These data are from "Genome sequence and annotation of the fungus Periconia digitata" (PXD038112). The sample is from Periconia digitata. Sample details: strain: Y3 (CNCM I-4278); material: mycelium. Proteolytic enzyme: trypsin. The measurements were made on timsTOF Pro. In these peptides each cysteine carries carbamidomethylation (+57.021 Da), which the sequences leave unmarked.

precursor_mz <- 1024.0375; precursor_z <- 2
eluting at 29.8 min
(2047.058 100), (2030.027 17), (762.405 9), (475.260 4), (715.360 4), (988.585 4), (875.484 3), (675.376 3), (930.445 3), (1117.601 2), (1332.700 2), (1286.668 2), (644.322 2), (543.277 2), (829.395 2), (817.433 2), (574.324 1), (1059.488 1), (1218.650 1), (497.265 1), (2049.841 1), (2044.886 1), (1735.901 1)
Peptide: LAETQTANTELLSTVTAQR - 99%
Precursor mass error: +0.6 ppm; Matched intensity: 85%; From protein: Nnf1-domain-containing protein (PDIGIT_LOCUS8833, A0A9W4XL95); Measured neutral mass: 2046.060 Da
Peak identities:
y4: 475.260
y5: 574.324
y6: 675.376
y7: 762.405
y8: 875.484
y9: 988.585
y10: 1117.601
y11: 1218.650
y12: 1332.700
b5: 543.277
b6: 644.322
b7: 715.360
b8: 829.395
b9: 930.445
b10: 1059.488
precursor: 2047.058